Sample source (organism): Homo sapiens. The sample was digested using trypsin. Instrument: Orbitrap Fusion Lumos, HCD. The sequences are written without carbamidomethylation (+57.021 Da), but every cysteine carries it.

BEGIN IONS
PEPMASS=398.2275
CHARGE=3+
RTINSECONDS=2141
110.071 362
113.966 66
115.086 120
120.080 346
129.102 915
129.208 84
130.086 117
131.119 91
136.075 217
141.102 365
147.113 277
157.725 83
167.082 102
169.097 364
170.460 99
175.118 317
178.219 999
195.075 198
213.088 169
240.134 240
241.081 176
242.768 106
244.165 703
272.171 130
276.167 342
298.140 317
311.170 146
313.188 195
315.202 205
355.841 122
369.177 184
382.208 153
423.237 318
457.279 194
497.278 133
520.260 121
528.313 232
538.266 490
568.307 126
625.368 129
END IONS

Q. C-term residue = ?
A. K (lysine).

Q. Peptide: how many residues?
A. The peptide has 13 residues.

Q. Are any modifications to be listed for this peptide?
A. No, nothing to report.

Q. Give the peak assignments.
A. 147.113 [y1]; 244.165 [y2]; 315.202 [y3]; 457.279 [y5]; 528.313 [y6]; 625.368 [y7]; 313.188 [y7^2]; 497.278 [b5]; 568.307 [b6]; 129.102 [y1-18]; 130.086 [y1-17]; 240.134 [b5-18^2]; 298.140 [PAE internal]; 311.170 [APAA internal]; 369.177 [PAEA internal]; 382.208 [PAAAA internal]

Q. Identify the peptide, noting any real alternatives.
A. AKPAEAPAAAAPK - 0.99

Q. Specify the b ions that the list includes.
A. b5 and b6.

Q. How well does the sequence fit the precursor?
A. Computed m/z 398.2277, giving -0.4 ppm error.

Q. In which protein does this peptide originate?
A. Dihydrolipoyllysine-residue succinyltransferase component of 2-oxoglutarate dehydrogenase complex, mitochondrial (DLST, P36957), residues 153 to 165.

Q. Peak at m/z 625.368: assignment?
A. m/z 625.368 corresponds to y7, i.e. the last 7 residues (PAAAAPK), charge 1+.